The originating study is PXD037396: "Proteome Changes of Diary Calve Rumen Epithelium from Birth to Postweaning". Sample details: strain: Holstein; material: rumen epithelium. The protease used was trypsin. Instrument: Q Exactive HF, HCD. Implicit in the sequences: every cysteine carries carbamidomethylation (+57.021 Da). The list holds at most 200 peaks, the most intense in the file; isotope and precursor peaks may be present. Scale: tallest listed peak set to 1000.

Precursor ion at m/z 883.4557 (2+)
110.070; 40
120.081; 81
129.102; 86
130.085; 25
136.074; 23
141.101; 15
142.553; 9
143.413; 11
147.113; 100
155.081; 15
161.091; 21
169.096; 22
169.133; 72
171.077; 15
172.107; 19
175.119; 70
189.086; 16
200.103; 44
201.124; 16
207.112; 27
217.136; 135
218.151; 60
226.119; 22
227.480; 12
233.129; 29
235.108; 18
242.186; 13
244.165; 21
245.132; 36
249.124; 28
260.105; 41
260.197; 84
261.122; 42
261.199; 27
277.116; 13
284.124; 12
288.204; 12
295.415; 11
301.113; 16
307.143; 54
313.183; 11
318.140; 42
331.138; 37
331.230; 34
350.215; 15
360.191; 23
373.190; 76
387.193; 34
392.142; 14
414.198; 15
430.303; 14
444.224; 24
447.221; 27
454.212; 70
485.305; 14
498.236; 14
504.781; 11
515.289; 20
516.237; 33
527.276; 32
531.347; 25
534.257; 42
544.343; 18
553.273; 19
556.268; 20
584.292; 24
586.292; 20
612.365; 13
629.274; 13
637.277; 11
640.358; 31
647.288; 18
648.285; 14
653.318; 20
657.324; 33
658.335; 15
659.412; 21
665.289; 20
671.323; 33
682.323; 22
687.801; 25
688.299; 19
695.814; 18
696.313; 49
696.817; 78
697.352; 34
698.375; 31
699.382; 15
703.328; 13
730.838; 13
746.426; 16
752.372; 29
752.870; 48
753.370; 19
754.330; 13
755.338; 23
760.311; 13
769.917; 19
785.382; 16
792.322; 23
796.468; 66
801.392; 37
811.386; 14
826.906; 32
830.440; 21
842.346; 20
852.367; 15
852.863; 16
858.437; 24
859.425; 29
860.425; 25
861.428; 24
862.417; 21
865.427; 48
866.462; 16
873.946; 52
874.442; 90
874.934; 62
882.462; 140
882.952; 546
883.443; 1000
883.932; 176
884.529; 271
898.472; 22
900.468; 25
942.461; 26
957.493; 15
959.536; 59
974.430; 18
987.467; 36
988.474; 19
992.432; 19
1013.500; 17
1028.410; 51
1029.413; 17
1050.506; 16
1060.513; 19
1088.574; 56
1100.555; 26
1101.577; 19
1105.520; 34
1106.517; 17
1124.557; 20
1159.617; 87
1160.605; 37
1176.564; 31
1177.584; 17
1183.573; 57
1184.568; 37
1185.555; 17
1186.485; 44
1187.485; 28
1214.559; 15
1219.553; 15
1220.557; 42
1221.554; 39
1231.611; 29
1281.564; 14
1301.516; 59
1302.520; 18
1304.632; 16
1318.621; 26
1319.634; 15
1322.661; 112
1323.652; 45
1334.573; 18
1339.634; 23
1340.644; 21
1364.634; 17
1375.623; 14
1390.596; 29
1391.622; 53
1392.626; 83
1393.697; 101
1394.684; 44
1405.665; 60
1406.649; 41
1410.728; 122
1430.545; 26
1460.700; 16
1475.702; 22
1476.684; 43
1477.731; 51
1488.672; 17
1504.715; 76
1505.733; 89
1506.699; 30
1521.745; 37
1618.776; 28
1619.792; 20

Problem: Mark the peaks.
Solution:
110.070	imm. H
129.102	y1-18
130.085	y1-17
136.074	imm. Y
147.113	y1
201.124	y2-17
217.136	a2
218.151	y2
245.132	b2
331.230	y3
373.190	b3
444.224	b4
531.347	y5
653.318	y11-17^2
659.412	y6
697.352	y12^2
752.372	y13-18^2
752.870	y13-17^2
753.370	y13-17^2 isotope
796.468	y7
801.392	b14-18^2
826.906	y14^2
874.442	p-18^2
959.536	y8
1088.574	y9
1159.617	y10
1322.661	y11
1393.697	y12
1504.715	y13-17
1521.745	y13

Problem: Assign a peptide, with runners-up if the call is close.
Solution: IMQAYAEYHQSILAK [0.99]

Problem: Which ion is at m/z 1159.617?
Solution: At m/z 1159.617: y10, corresponding to the last 10 residues (AEYHQSILAK), charge 1+.

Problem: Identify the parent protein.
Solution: Programmed cell death 6-interacting protein (PDCD6IP, E1BKM4), residues 256 to 270.

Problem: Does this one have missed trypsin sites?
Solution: There are none.

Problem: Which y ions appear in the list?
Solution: y1, y2, y3, y5, y6, y7, y8, y9, y10, y11, y12, y13 and y14.